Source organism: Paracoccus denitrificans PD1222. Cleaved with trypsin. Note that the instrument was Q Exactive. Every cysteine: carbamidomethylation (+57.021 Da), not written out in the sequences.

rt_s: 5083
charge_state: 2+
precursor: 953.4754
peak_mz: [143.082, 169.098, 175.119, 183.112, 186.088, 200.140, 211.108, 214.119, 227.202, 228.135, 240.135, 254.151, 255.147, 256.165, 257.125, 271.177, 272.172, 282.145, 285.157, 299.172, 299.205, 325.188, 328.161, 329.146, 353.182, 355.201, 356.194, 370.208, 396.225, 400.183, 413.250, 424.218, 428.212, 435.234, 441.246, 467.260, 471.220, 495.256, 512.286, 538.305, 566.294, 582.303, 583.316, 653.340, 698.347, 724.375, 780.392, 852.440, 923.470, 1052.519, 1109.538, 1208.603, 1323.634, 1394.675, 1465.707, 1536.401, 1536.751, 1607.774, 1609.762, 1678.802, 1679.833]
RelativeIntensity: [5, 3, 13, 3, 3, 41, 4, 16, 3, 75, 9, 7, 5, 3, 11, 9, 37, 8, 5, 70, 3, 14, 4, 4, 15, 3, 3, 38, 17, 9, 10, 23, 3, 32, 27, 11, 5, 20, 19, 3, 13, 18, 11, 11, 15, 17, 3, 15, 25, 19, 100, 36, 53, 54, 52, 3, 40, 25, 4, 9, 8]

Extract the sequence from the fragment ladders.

At charge 2+, a precursor m/z of 953.4754 gives a neutral mass of 1904.936 Da.

y series read C-terminus first; origin at water plus a proton (19.018):
y1 175.119: +156.101 = R
y2 272.172: +97.053 = P
y3 435.234: +163.062 = Y
y4 582.303: +147.069 = F
y5 653.340: +71.037 = A
y6 724.375: +71.035 = A
y7 852.440: +128.065 = Q
y8 923.470: +71.030 = A
y9 1052.519: +129.049 = E
y10 1109.538: +57.019 = G
y11 1208.603: +99.065 = V
y12 1323.634: +115.031 = D
y13 1394.675: +71.041 = A
y14 1465.707: +71.032 = A
y15 1536.751: +71.044 = A
y16 1607.774: +71.023 = A
y17 1678.802: +71.028 = A
Subtract the last y ion from the whole peptide (MH+): 227.14 = maybe A + R, or L/I + N, or Q + V; order not shown

b ions read from the N-terminal end; the starting point is a proton (1.007):
b2 228.135: +227.128 = maybe A + R, or L/I + N, or Q + V; order not shown
b3 299.172: +71.037 = A
b4 370.208: +71.036 = A
b5 441.246: +71.038 = A
b6 512.286: +71.040 = A
b7 583.316: +71.030 = A
b8 698.347: +115.031 = D

These singly charged ions give only part of the sequence: [227.128]AAAAADVGEAQAAFYPR.

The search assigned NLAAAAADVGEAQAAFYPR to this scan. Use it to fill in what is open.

227.128 Da is NL, whose residues add up to 227.127.
Total: 1904.938 Da calculated, 1904.936 Da from the precursor.

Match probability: 99%
Interpreted peaks: 175.119 is y1, 272.172 is y2, 435.234 is y3, 582.303 is y4, 653.340 is y5, 724.375 is y6, 852.440 is y7, 923.470 is y8, 1052.519 is y9, 1109.538 is y10, 1208.603 is y11, 1323.634 is y12, 1394.675 is y13, 1465.707 is y14, 1536.751 is y15, 1607.774 is y16, 1678.802 is y17, 228.135 is b2, 299.172 is b3, 370.208 is b4, 441.246 is b5, 512.286 is b6, 583.316 is b7, 698.347 is b8, 255.147 is y2-NH3, 211.108 is b2-NH3, 282.145 is b3-NH3, 353.182 is b4-NH3, 424.218 is b5-NH3, 495.256 is b6-NH3, 566.294 is b7-NH3, 780.392 is b9-NH3, 200.140 is a2, 271.177 is a3, 413.250 is a5, 143.082 is internal AA, 214.119 is internal AAA, 256.165 is internal LAA, 285.157 is internal AAAA, 329.146 is internal EAQ, 400.183 is internal EAQA